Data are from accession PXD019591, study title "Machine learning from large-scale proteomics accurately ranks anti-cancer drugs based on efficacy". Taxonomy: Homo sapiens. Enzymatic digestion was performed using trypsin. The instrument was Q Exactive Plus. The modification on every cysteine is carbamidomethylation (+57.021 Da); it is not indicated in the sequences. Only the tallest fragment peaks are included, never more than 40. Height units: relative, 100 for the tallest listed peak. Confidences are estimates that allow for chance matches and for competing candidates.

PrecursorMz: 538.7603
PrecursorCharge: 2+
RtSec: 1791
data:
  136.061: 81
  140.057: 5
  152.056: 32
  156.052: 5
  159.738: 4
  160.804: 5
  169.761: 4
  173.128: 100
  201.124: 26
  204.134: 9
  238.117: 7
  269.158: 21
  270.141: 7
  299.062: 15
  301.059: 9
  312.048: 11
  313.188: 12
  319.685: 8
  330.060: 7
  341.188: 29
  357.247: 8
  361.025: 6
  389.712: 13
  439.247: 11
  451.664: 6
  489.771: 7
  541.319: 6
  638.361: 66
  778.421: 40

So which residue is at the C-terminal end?
Lysine, K.

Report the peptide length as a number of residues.
10 residues long.

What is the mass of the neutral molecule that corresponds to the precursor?
1075.506 Da, calculated as (m/z − 1.00728) × 2.

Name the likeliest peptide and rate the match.
TVS[Phospho]APSLHGK [almost certain]

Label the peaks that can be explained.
[(173.128, "a2"), (201.124, "b2"), (204.134, "y2"), (270.141, "b3-H3PO4"), (319.685, "y6^2"), (389.712, "y8-H3PO4^2"), (439.247, "y9-H3PO4^2"), (489.771, "prec-H3PO4^2"), (638.361, "y6"), (778.421, "y8-H3PO4")]

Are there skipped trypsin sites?
No missed sites.